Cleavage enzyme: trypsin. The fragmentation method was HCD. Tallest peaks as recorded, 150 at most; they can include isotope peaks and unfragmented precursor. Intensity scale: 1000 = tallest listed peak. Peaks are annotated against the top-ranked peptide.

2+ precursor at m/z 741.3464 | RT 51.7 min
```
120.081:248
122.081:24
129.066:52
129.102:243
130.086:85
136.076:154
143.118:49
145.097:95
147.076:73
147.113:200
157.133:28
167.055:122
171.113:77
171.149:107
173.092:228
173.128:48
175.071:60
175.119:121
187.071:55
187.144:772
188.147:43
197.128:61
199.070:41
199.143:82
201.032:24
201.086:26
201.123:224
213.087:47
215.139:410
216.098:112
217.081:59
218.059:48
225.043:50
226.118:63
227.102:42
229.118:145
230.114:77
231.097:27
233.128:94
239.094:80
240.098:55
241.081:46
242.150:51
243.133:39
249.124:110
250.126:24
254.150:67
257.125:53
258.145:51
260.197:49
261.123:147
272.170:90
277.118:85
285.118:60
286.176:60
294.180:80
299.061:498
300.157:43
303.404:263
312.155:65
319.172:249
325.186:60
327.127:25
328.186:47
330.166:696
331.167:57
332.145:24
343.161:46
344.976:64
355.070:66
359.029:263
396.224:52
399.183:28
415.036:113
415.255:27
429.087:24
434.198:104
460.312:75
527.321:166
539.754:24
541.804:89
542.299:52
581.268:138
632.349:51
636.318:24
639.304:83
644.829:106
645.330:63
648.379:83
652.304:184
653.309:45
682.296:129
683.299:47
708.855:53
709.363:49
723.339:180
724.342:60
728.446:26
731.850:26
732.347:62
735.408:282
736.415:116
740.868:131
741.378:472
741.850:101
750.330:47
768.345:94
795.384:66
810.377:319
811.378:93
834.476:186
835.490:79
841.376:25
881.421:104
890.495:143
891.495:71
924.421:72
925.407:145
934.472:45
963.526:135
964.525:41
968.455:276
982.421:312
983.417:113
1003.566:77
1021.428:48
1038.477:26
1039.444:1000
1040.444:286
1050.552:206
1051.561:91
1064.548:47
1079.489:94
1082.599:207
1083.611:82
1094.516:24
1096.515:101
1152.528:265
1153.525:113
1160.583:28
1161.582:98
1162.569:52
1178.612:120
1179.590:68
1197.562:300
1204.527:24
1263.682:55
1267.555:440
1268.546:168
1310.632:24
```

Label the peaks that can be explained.
175.119	y1 +R
319.172	y3 +SG
434.198	y4 +D
581.268	y5 +F
652.304	y6 +A
723.339	y7 +A
810.377	y8 +S
925.407	y9 +D
982.421	y10 +G
1039.444	y11 +G
1152.528	y12 +L
1267.555	y13 +D
215.139	b2 +TL
330.166	b3 +D
1021.428	y11-H2O
197.128	b2-H2O
312.155	b3-H2O
187.144	a2
732.347	precursor-H2O++
230.114	internal SAA
343.161	internal DLGG
120.081	imm F
188.147	a2 13C
331.167	b3 13C
653.309	y6 13C
724.342	y7 13C
811.378	y8 13C
983.417	y10 13C
1040.444	y11 13C
1153.525	y12 13C

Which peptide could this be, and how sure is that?
TLDLGGDSAAFDSGR [0.99]
Probably mixed in: TAITQSIETEDFK (2+, m/z 741.88): y1 147.113, b2 173.092, b3 286.176, y2 294.180, y6 768.345, y7 881.421, y8 968.455, y9 1096.515, y10 1197.562